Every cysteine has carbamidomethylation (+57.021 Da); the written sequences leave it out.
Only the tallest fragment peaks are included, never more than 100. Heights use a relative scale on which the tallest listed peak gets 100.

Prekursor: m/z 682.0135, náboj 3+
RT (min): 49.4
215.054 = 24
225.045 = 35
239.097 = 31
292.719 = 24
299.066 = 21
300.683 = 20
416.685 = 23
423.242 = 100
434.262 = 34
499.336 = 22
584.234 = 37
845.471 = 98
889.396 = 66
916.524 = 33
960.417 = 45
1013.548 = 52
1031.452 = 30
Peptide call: APPTACYAGAAPAPSQVK[Lactyl]SK
Conf.: low, 40%
Other contenders: something else, low, 60%
Peak annotations: 423.242 (y7++), 434.262 (y3+), 845.471 (y7+), 889.396 (b9+), 916.524 (y8+), 960.417 (b10+), 1013.548 (y9+), 1031.452 (b11+)

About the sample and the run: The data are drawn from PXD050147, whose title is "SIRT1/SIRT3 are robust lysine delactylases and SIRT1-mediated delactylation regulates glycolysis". The sample derives from Homo sapiens. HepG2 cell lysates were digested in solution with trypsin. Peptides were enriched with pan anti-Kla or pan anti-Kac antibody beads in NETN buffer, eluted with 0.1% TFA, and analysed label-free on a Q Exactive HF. The sample: strain: HepG2; material: cells; health: hepatoblastoma; genotype: wild type; extract: lysine lactylation peptide enrichment (pan anti-Kla). For digestion, trypsin was used. The instrument in this experiment was Q Exactive HF; ions were fragmented by HCD.